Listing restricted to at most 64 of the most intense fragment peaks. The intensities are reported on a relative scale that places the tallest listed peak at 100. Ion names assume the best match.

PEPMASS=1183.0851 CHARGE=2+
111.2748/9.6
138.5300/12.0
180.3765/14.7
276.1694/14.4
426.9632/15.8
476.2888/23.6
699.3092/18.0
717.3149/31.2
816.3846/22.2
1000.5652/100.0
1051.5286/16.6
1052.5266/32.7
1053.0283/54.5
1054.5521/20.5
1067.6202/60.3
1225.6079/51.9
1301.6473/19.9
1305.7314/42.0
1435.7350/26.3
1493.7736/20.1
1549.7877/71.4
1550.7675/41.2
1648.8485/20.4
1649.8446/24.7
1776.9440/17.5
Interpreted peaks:
| m/z | ion |
|---|---|
| 1549.7877 | y17 |
| 1225.6079 | y13 |
| 717.3149 | b9 |
| 1435.7350 | y15 |
| 1649.8446 | y18 13C |
| 476.2888 | y4 |
| 816.3846 | b10 |
| 1648.8485 | y18 |
| 699.3092 | b9-H2O |
| 1776.9440 | y19 |
| 1051.5286 | y11 |
| 276.1694 | y2 |
Best match: ASASGSGAQVGGPISSGSSASSVTVTR (confidence 90%)
Mods: none; Monoisotopic mass: 2364.1517 Da; Explained intensity: 43%; Bond coverage: 8 of 26; Taxon: Homo sapiens; Neutral mass: 2364.156 Da; Order not shown by the fragments: A1-A8, P13-I14, G17-V23, T24-V25, T26-R27

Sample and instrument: Sample: Homo sapiens. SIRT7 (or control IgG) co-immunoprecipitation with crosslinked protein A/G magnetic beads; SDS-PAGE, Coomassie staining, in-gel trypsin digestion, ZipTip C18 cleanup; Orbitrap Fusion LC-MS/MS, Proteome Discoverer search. Proteins were digested with trypsin. Precursors were fragmented using HCD; instrument: Orbitrap Fusion.